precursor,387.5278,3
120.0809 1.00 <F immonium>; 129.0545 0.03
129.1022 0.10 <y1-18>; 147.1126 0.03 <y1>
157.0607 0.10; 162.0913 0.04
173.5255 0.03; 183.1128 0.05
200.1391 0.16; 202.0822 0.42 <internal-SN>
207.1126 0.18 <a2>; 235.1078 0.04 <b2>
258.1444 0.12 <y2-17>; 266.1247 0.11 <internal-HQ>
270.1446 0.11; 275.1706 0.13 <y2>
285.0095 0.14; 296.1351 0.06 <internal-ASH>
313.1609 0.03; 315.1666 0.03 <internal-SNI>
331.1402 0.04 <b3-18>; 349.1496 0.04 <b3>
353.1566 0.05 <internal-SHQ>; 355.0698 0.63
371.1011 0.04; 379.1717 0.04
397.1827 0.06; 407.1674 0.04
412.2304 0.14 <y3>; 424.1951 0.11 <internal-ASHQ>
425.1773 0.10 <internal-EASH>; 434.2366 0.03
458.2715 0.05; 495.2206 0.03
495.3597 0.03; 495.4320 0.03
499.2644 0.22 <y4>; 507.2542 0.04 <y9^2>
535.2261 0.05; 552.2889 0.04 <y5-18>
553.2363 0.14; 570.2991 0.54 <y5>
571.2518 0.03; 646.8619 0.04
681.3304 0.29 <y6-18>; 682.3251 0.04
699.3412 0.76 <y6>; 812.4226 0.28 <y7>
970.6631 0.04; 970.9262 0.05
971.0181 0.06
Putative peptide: FSNIEASHQK
Probability: 99%
Modifications: none | Formula: C50H77N15O17 | Explained intensity: 70% | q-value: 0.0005 | Protein's organism: Spironucleus salmonicida | Measured neutral mass: 1159.562 Da

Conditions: Organism: Spironucleus salmonicida. Experimental condition: extract: native anti-HA co-immunoprecipitation eluate. The proteins were cleaved with trypsin. These spectra were measured on Orbitrap Fusion Lumos.